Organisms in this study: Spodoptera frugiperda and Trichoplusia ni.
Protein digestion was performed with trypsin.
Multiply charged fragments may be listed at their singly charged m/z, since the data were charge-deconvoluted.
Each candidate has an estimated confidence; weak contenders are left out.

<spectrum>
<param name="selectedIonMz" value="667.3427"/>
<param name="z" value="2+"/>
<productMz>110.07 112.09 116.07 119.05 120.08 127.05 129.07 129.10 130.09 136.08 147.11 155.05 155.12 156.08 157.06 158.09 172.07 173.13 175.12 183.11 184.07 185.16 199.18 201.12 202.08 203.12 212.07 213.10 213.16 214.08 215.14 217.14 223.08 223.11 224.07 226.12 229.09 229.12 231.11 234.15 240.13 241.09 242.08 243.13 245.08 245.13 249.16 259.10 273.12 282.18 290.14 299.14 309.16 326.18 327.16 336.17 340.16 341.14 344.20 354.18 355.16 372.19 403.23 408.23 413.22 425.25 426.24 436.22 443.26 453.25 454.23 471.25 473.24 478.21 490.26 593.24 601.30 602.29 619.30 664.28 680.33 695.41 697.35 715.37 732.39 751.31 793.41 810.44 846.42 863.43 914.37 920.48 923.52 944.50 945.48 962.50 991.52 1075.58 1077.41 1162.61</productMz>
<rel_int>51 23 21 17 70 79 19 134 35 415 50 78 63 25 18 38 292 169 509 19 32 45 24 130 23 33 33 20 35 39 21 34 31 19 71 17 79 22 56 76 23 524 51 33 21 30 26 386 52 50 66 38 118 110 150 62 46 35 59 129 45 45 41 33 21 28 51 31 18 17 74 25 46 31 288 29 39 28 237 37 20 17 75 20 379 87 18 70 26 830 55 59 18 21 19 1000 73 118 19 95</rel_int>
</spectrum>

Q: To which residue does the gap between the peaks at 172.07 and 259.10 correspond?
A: The interval measures 87.03 and matches serine (S), residue mass 87.03.

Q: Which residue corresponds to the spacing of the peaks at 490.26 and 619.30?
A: The separation is 129.04, consistent with glutamate (E) at residue mass 129.04.

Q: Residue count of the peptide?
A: Peptide length = 12 residues.

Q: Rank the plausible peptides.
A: GNSIVMLESLDR, probability 99%

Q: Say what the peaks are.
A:
112.09  immonium R-NH3
155.05  b2-NH3
158.09  y1-NH3
172.07  b2
173.13  int. SI-CO
175.12  y1
183.11  int. SI-H2O
184.07  int. NS-H2O
185.16  int. IV-CO
201.12  int. SI
202.08  int. NS
213.16  int. IV
215.14  int. LE-CO
217.14  int. ML-CO
229.12  int. LD
241.09  b3-H2O
242.08  b3-NH3
243.13  int. LE
245.13  int. ML
259.10  b3
273.12  y2-NH3
290.14  y2
344.20  a4
354.18  b4-H2O
355.16  b4-NH3
372.19  b4
403.23  y3
443.26  a5
453.25  b5-H2O
454.23  b5-NH3
471.25  b5
473.24  y4-NH3
490.26  y4
601.30  y5-H2O
619.30  y5
732.39  y6
863.43  y7
944.50  y8-H2O
945.48  y8-NH3
962.50  y8
1075.58  y9
1162.61  y10